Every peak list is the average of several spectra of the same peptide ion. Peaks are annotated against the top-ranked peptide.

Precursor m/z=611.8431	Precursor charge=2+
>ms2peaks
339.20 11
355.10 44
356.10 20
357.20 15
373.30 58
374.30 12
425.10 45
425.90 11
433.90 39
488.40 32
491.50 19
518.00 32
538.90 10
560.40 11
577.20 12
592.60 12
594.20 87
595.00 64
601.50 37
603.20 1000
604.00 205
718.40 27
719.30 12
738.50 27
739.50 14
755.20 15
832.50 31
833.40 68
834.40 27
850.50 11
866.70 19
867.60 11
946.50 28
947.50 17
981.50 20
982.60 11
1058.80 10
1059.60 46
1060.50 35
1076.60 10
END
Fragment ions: 373.30 is y3 +ILK | 488.40 is y4 +D | 601.50 is y5 +L | 738.50 is y6 +H | 433.90 is y7^2+ +Q | 850.50 is b7 | 718.40 is b6-NH3 | 832.50 is b7-H2O | 833.40 is b7-NH3 | 946.50 is b8-NH3 | 1059.60 is b9-NH3 | 603.20 is prec-H2O^2+ | 374.30 is y3 M+1 | 719.30 is b6-NH3 M+1 | 739.50 is y6 M+1 | 834.40 is b7-NH3 M+1 | 947.50 is b8-NH3 M+1 | 1060.50 is b9-NH3 M+1
Possible identities:
1. QLDQHLDILK: firm, 99%
Modifications: none; Elemental formula: C54H91N15O17; Monoisotopic mass: 1221.6717 Da; Intensity explained: 69%; Protein match: Laminin subunit beta-2 (Lamb2, P15800); Protein's organism: Rattus norvegicus

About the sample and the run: Derived from Rattus norvegicus. The data were collected using CID fragmentation. Fragments were measured at unit resolution, so match them within 0.5 m/z.